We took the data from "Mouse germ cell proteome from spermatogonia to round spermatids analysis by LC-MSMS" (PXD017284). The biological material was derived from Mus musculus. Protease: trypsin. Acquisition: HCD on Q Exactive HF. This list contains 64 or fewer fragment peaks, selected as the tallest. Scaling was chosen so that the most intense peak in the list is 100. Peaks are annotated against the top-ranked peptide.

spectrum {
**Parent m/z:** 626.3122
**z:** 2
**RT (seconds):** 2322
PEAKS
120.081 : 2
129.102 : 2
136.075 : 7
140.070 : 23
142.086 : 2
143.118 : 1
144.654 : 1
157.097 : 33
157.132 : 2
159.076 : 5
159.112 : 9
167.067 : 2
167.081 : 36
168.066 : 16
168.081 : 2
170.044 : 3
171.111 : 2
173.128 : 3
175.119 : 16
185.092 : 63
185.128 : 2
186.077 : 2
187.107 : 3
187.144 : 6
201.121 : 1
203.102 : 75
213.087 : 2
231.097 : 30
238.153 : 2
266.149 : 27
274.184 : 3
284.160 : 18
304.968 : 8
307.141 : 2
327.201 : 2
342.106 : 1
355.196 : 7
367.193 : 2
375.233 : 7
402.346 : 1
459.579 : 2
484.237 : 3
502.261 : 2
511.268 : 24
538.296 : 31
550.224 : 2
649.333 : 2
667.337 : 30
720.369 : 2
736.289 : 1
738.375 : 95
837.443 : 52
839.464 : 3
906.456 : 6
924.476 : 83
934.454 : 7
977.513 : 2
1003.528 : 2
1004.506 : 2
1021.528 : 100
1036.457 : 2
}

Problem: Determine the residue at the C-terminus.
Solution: It is arginine (R).

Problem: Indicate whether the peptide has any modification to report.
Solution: Nope.

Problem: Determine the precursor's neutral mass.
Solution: Taking the proton mass 1.00728 off the m/z and then multiplying by 2 gives 1250.610 Da.

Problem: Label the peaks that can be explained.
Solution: 175.119 -> y1 | 274.184 -> y2 | 375.233 -> y3 | 538.296 -> y4 | 667.337 -> y5 | 738.375 -> y6 | 837.443 -> y7 | 924.476 -> y8 | 1021.528 -> y9 | 511.268 -> y9++ | 231.097 -> b2 | 649.333 -> y5-H2O | 720.369 -> y6-H2O | 906.456 -> y8-H2O | 1004.506 -> y9-NH3 | 502.261 -> y9-H2O++ | 213.087 -> b2-H2O | 203.102 -> a2 | 143.118 -> int VA-CO | 157.097 -> int PS-CO | 159.112 -> int SV-CO | 167.081 -> int PS-H2O | 171.111 -> int VA | 173.128 -> int TV-CO | 185.092 -> int PS | 187.107 -> int SV | 201.121 -> int TV | 266.149 -> int PSV-H2O | 284.160 -> int PSV | 355.196 -> int PSVA | 484.237 -> int PSVAE | 136.075 -> Imm-Y

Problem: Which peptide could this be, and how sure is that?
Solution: TEPSVAEYTVR
Match confidence: secure

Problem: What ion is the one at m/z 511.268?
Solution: The peak at m/z 511.268 comes from y9++, that is, the last 9 residues (PSVAEYTVR), charge 2+.

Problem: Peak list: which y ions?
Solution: y1, y2, y3, y4, y5, y6, y7, y8 and y9.

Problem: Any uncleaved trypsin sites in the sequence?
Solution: No.